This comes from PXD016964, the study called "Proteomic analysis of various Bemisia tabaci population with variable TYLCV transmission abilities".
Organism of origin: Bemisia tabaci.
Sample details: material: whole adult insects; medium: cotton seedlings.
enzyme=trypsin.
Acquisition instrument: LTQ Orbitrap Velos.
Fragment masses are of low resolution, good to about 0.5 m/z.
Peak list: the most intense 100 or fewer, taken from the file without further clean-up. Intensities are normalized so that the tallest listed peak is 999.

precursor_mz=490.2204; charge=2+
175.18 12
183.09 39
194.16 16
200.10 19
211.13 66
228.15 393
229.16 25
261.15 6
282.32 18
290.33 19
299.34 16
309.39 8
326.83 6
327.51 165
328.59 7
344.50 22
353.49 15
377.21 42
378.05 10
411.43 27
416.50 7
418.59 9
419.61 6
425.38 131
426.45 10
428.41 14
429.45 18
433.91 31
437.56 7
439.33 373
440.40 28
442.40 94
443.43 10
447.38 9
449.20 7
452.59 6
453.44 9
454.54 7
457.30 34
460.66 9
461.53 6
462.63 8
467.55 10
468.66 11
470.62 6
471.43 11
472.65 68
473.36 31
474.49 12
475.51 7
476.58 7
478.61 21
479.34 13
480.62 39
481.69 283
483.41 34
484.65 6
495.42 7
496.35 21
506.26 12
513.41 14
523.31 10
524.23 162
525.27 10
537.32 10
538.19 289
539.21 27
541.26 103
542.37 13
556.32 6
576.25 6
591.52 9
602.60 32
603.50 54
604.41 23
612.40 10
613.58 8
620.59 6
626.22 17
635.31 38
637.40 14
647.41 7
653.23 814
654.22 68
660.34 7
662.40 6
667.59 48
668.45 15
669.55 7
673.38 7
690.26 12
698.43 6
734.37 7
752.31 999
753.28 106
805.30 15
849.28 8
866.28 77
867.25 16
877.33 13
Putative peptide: LNVDVC[Methylthio]DR (very strong, 99%)
Modifications: methylthio (MMTS) blocking on C6
Precursor error: -0.0 ppm
Share of listed intensity explained: 71%
Bonds covered: 5 of 7
Protein's organism: Bemisia tabaci
Stretches of unproven order: C6-R8
Fragment ions:
- 211.13: b2-NH3
- 228.15: b2
- 327.51: y5²⁺
- 433.91: y7²⁺
- 439.33: y3
- 440.40: y3 13C
- 442.40: b4
- 443.43: b4 13C
- 524.23: b5-NH3
- 525.27: b5-NH3 13C
- 538.19: y4
- 539.21: y4 13C
- 541.26: b5
- 542.37: b5 13C
- 635.31: y5-H2O
- 653.23: y5
- 654.22: y5 13C
- 752.31: y6
- 753.28: y6 13C
- 866.28: y7
- 867.25: y7 13C